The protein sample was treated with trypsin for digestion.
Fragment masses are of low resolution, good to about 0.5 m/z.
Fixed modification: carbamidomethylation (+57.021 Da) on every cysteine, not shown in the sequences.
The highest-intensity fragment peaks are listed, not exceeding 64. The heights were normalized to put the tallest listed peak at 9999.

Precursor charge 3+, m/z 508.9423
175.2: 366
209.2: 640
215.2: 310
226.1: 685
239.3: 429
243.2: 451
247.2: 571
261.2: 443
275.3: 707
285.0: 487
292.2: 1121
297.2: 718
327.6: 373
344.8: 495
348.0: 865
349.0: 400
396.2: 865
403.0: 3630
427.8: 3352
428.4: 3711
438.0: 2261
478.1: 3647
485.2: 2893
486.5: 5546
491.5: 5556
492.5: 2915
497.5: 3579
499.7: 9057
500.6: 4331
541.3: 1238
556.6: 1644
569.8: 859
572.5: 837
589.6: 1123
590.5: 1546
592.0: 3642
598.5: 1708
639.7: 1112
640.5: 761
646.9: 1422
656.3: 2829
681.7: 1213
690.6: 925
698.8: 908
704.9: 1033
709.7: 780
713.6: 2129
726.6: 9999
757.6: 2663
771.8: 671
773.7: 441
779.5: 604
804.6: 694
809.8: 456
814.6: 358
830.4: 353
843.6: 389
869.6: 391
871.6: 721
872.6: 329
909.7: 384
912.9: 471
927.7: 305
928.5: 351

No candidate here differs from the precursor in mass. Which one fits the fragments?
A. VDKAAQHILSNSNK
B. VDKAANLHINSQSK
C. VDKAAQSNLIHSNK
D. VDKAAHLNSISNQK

Candidate C.

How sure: 99%
Labelled peaks: 261.2 -> y2, 348.0 -> y3, 598.5 -> y5, 556.6 -> y10^2+, 592.0 -> y11^2+, 656.3 -> y12^2+, 713.6 -> y13^2+, 215.2 -> b2, 927.7 -> b9, 589.6 -> b11^2+, 646.9 -> y12-H2O^2+, 396.2 -> b4-H2O, 485.2 -> y4 or b5